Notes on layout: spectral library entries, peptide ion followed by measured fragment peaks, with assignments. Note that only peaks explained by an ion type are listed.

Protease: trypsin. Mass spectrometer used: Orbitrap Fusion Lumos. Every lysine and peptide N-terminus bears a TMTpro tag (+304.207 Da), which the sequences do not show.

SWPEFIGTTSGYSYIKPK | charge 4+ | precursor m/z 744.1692
120.081 380 = F immonium, 227.102 89 = PE internal, 305.214 171 = cleaved tag, 374.171 56 = PEF internal, 392.246 179 = b1, 451.320 240 = y1, 490.840 307 = y3 2+, 530.364 69 = y2-H2O, 547.381 284 = y4 2+, 548.372 1000 = y2
550.330 64 = a2, 560.317 96 = b2-H2O, 578.325 524 = b2, 628.914 189 = y5 2+, 672.430 302 = y6 2+, 753.962 143 = y7 2+, 776.426 47 = a4, 782.472 257 = y8 2+, 796.488 96 = SYIK internal, 804.420 969 = b4
825.988 239 = y9 2+, 876.512 84 = y10 2+, 923.492 114 = a5, 927.035 41 = y11 2+, 946.536 54 = y12-H2O 2+, 951.489 652 = b5, 955.548 141 = y12 2+, 980.673 114 = y3, 1064.573 209 = b6, 1121.591 89 = b7
Reliability: firm, 99%

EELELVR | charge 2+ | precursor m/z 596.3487
175.119 911 = y1, 257.160 219 = y2-NH3, 274.187 141 = y2, 305.214 240 = cleaved tag, 387.271 396 = y3, 563.300 341 = b2, 629.398 412 = y5, 676.383 378 = b3, 758.441 294 = y6, 805.426 1000 = b4
890.515 55 = a5, 918.511 462 = b5
Reliability: firm, 99%

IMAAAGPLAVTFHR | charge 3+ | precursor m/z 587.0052
175.118 232 = y1, 183.148 159 = PL-CO internal, 211.143 69 = PL internal, 226.118 44 = AGP internal, 268.164 75 = GPL internal, 282.180 94 = PLA internal, 295.150 68 = y2-NH3, 305.214 86 = cleaved tag, 312.176 74 = y2, 390.303 115 = a1
418.298 379 = b1, 459.243 113 = y3, 470.770 58 = y8 2+, 499.282 34 = y9 2+, 549.338 367 = b2, 560.292 459 = y4, 620.375 797 = b3, 659.360 595 = y5, 691.412 822 = b4, 713.372 71 = y6-NH3
730.397 1000 = y6, 762.448 288 = b5, 819.469 961 = b6, 843.480 433 = y7, 940.532 341 = y8, 997.555 250 = y9, 1068.589 79 = y10, 1139.628 29 = y11
Reliability: firm, 99%

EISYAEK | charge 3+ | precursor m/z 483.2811
136.076 628 = Y immonium, 201.087 31 = AE internal, 281.680 81 = y2-H2O 2+, 305.214 196 = cleaved tag, 317.691 21 = y3-NH3 2+, 406.262 40 = a1, 434.257 359 = b1, 451.320 1000 = y1, 547.341 265 = b2, 562.353 84 = y2-H2O
580.363 362 = y2, 616.363 528 = b3-H2O, 634.373 619 = b3, 651.400 211 = y3, 769.443 80 = a4, 779.426 61 = b4-H2O, 797.437 167 = b4, 814.466 20 = y4, 868.472 54 = b5, 997.516 12 = b6
Reliability: firm, 99%